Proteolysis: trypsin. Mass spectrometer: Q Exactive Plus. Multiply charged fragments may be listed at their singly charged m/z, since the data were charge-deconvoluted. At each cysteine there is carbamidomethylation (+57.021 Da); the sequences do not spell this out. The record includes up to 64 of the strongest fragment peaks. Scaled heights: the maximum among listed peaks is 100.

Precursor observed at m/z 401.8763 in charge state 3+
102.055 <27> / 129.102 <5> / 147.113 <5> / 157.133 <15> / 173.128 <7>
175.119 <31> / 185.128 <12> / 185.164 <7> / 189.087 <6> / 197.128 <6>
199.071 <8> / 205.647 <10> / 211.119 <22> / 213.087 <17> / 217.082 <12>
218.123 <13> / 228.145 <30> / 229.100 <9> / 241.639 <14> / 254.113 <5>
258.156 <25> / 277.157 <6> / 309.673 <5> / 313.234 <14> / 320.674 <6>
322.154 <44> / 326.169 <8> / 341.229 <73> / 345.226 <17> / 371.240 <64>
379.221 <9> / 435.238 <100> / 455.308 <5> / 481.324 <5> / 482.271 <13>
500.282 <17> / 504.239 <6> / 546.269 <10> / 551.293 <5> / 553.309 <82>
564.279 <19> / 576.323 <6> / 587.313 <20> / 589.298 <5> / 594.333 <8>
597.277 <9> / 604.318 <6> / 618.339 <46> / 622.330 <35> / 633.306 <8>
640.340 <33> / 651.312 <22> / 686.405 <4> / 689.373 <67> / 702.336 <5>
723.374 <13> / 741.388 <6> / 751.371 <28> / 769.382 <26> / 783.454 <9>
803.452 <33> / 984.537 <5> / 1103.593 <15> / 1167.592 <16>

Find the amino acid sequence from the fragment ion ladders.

Precursor neutral mass is 1202.607 Da (m/z 401.8763, charge state 3+).

From a start of water plus a proton (19.018), the y ions read from the C-terminal end:
y1 175.119: +156.101 = R
y2 322.154: +147.035 = M(+15.99)
y3 435.238: +113.084 = L/I
y4 564.279: +129.041 = E
y5 651.312: +87.033 = S
The last y ion falls 552.30 short of MH+, which corresponds to a stretch of undetermined residues

Beginning at a proton (1.007), read the b ions from the N-terminus:
b2 228.145: +227.138 = a gap that may be A + R, or L/I + N, or Q + V (this step gives no order)
b3 341.229: +113.084 = L/I
b5 553.309: +212.080 = a gap that may be D + P (this step gives no order)
b6 640.340: +87.031 = S
b7 769.382: +129.042 = E
Whole peptide (MH+, less water) minus the last b ion: 416.22 = a stretch of undetermined residues

From these steps alone: [227.138 Da]L[212.080 Da]SELM[Oxidation]R. I and L are not distinguished.

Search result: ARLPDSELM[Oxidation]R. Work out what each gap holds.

AR weighs 227.138, for the gap of 227.138.
PD weighs 212.080, for the gap of 212.080.
Calculated mass 1202.608 Da; observed 1202.607 Da.

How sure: confident, 99%
Ion assignments: 435.238 -> y3 | 553.309 -> b5 | 341.229 -> b3 | 371.240 -> y3-64 | 322.154 -> y2 | 622.330 -> b6-18 | 640.340 -> b6 | 175.119 -> y1 | 228.145 -> b2 | 751.371 -> b7-18 | 102.055 -> imm(E) | 769.382 -> b7 | 258.156 -> y2-64 | 651.312 -> y5 | 211.119 -> b2-17 | 587.313 -> y5-64 | 564.279 -> y4 | 213.087 -> PD internal | 500.282 -> y4-64 | 313.234 -> a3 | 218.123 -> y3^2 | 482.271 -> RLPD internal | 217.082 -> SE internal | 546.269 -> y4-18 | 633.306 -> y5-18 | 199.071 -> SE-18 internal | 326.169 -> LPD internal | 741.388 -> a7 | 189.087 -> SE-28 internal | 277.157 -> b5^2 | 320.674 -> b6^2 | 702.336 -> y6-64